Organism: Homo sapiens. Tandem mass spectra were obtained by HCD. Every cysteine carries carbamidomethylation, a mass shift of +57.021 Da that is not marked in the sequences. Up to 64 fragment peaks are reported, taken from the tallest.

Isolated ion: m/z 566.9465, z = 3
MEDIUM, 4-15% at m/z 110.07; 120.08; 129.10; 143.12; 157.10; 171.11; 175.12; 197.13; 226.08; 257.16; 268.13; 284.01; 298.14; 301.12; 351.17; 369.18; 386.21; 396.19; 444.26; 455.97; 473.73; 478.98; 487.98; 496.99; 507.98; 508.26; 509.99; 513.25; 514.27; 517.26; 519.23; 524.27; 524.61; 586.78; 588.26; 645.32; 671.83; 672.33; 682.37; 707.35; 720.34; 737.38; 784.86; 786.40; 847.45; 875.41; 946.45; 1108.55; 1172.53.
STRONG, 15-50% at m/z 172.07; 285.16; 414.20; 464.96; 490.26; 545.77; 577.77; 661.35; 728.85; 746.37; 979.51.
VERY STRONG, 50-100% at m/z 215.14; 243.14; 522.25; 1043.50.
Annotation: 175.12 [y1] | 508.26 [y4] | 645.32 [y5] | 746.37 [y6] | 875.41 [y7] | 946.45 [y8] | 473.73 [y8^2] | 1043.50 [y9] | 522.25 [y9^2] | 586.78 [y10^2] | 671.83 [y12^2] | 728.85 [y13^2] | 243.14 [b2] | 414.20 [b4] | 257.16 [y2-17] | 682.37 [y6-64] | 979.51 [y9-64] | 490.26 [y9-64^2] | 513.25 [y9-18^2] | 1108.55 [y10-64] | 577.77 [y10-18^2] | 720.34 [y13-17^2] | 784.86 [y14-17^2] | 396.19 [b4-18] | 215.14 [a2] | 386.21 [a4] | 143.12 [int GL-28] | 171.11 [int GL] | 172.07 [int NG] | 285.16 [int NGL] | 298.14 [int EPA] | 301.12 [int ENG] | 110.07 [immonium H] | 672.33 [y12^2 isotope]
Proposed sequence: LENGLEPAETHSM[Oxidation]VR (0.99)
Chemical formula: C70H115N21O26S; Calculated monoisotopic mass: 1697.8043 Da; Share of listed intensity explained: 71%; Protein: Ras and Rab interactor 2 (RIN2, Q8WYP3); Residues: 42-56; Observed mass: 1697.818 Da; Residues the ladder does not order: L1-E2, S12-V14